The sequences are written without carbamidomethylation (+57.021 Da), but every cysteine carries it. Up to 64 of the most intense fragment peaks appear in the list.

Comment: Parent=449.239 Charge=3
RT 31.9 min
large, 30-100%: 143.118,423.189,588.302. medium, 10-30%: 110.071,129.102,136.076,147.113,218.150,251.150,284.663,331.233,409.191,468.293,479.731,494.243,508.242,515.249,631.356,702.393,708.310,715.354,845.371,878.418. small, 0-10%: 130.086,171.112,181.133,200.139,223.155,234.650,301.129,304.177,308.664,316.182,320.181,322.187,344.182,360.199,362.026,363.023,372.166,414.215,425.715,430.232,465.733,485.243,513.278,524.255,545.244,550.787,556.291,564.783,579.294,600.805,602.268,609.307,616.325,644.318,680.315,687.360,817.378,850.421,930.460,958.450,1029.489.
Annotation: 147.113 y(1), 218.150 y(2), 331.233 y(3), 468.293 y(4), 234.650 y(4)++, 631.356 y(5), 316.182 y(5)++, 702.393 y(6), 588.302 y(10)++, 430.232 y(11)+++, 171.112 b(2), 513.278 b(5), 644.318 b(6), 715.354 b(7), 878.418 b(8), 508.242 b(9)++, 564.783 b(10)++, 129.102 y(1)-H2O, 130.086 y(1)-NH3, 550.787 y(9)-H2O++, 579.294 y(10)-H2O++, 143.118 a(2), 200.139 a(3), 616.325 a(6), 687.360 a(7), 850.421 a(8), 223.155 internal-HL-CO, 251.150 internal-HL, 301.129 internal-YH, 322.187 internal-HLA, 372.166 internal-AYH, 414.215 internal-YHL, 110.071 imm(H), 136.076 imm(Y)
Suggested sequence: GIGREMAYHLAK - confident
Elemental formula: C59H96N18O16S
Calculated mass: 1344.6972 Da
Matched intensity: 68%
Bonds covered: 9 of 11
Taxon: Homo sapiens

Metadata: Derived from Homo sapiens. Proteins were cut into peptides with trypsin. Tandem mass spectra were obtained by HCD.